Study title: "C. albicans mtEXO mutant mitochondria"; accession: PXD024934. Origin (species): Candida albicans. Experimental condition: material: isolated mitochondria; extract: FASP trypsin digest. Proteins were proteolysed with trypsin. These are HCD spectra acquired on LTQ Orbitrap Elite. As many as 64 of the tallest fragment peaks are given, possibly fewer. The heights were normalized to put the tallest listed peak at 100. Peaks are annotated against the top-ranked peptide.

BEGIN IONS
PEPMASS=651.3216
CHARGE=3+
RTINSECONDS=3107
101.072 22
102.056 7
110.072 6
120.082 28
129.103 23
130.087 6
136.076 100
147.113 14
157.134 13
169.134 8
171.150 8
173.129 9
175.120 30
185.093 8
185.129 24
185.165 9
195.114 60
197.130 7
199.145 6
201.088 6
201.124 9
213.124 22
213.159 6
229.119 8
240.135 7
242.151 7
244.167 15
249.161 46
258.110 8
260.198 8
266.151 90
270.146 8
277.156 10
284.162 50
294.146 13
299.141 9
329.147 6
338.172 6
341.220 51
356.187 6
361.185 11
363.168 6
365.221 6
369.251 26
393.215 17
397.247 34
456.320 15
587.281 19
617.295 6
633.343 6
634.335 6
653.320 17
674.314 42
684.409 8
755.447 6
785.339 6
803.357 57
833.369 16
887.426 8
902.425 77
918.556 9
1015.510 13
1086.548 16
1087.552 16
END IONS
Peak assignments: {"y1": 147.113, "y2": 244.167, "y3": 341.220, "y6": 684.409, "y7": 755.447, "b2": 277.156, "y1-H2O": 129.103, "y1-NH3": 130.087, "b5-H2O": 587.281, "a2": 249.161, "int QEA": 329.147, "imm. Q": 101.072, "imm. E": 102.056, "imm. F": 120.082, "imm. Y": 136.076}
Best match: YLQEAFDENSASQKPPK
How sure: 90%
Next best: none found
Formula: C86H130N22O30
Mass error: +5.5 ppm
Explained intensity: 30%
Cleavages seen: 6 of 16
Protein's organism: Candida albicans
Measured neutral mass: 1950.943 Da
Order not fixed by the main ion series: Y1-L2, Q3-S10, S12-K14